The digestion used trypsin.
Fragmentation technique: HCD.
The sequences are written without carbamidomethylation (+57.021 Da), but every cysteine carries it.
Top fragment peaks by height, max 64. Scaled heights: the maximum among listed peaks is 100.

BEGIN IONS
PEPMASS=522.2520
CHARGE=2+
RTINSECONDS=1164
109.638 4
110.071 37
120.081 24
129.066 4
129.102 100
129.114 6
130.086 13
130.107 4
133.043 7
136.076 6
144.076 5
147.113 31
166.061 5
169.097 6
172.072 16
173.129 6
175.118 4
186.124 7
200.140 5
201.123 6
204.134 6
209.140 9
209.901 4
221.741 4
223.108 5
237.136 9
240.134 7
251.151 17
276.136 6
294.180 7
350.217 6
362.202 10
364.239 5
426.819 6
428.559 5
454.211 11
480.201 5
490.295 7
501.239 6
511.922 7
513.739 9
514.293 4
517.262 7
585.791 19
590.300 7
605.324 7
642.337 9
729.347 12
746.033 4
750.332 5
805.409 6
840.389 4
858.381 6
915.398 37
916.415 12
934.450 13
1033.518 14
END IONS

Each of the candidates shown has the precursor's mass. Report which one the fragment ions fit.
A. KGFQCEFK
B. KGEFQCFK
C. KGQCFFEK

The answer is B, KGEFQCFK. The counts of b and y ions that match are 6 for A, 9 for B and 4 for C.

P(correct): 99%
Matched peaks: Imm-F 120.081, y1-H2O+ 129.102, y1-NH3+ 130.086, y1-H2O+ 13C 130.107, Imm-C(cam) 133.043, y1+ 147.113, b2-NH3+ 169.097, b2+ 186.124, b4-NH3++ 223.108, y2+ 294.180, y3+ 454.211, precursor-NH3++ 513.739, b5+ 590.300, y5+ 729.347, b6+ 750.332, y6+ 858.381, y7+ 915.398